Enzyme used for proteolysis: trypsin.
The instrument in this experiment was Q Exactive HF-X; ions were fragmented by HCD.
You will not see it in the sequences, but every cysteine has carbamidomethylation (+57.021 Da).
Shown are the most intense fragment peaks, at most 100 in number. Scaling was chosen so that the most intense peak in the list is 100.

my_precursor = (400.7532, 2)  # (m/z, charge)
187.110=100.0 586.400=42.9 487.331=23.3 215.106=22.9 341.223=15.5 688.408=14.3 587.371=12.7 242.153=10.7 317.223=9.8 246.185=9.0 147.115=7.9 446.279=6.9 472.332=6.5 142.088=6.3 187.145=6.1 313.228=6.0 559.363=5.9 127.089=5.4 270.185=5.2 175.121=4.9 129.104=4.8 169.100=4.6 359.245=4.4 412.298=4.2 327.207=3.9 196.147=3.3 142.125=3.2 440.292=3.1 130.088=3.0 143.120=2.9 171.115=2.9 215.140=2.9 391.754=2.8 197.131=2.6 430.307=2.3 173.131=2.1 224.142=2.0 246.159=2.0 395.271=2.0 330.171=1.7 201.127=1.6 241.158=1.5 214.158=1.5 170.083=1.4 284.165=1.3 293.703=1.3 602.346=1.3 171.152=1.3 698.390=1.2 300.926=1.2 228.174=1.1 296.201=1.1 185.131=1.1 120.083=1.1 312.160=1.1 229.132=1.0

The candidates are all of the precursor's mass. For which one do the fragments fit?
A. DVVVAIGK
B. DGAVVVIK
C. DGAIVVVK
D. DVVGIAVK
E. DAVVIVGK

Choose D, DVVGIAVK. Tally of matched b and y ions: 6 for A, 1 for B, 2 for C, 8 for D and 1 for E.

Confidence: 0.99
Fragment annotation:
129.104: y1-H2O+
130.088: y1-NH3+
143.120: int(GI-CO)
147.115: y1+
171.115: int(GI)
185.131: int(IA)
187.110: a2+
215.106: b2+
228.174: y2-H2O+
242.153: int(GIA)
246.185: y2+
270.185: int(VGI)
293.703: y6++
317.223: y3+
341.223: int(VGIA)
412.298: y4-H2O+
430.307: y4+
487.331: y5+
586.400: y6+